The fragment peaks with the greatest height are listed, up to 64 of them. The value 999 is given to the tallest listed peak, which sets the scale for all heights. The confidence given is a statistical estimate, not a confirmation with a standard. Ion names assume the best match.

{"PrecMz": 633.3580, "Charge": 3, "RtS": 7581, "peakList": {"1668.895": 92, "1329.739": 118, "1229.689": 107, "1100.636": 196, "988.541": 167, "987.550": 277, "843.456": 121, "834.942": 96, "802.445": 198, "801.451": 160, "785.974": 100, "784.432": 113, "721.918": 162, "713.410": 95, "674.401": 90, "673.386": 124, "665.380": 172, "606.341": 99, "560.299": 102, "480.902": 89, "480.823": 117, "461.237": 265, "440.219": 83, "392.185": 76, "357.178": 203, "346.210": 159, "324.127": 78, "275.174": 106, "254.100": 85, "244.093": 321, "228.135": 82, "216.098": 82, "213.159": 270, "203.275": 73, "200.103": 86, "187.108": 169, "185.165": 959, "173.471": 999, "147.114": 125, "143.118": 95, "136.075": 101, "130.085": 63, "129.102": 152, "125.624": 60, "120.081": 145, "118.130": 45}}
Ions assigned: y1-H2O 129.102 | y1-NH3 130.085 | y1 147.114 | a2 185.165 | internal AQ 200.103 | b2 213.159 | internal NE-CO 216.098 | internal LN 228.135 | internal NE 244.093 | y2 275.174 | y3 346.210 | internal LNE 357.178 | y4 461.237 | y5 560.299 | y10-NH3++ 606.341 | y11++ 665.380 | y6 673.386 | y12-NH3++ 713.410 | y12++ 721.918 | y7-NH3 784.432 | y7 801.451 | y14-NH3++ 834.942 | y14++ 843.456 | y8 987.550 | y9 1100.636 | y11 1329.739 | y14-NH3 1668.895
ID: VLNELTQLK[Carboxymethyl]QLVDAQK
Posterior probability: 0.75
Other possibilities: anything else (prob. 0.25)

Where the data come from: Source organism: Homo sapiens. Cleaved with trypsin. The data come from Orbitrap Fusion.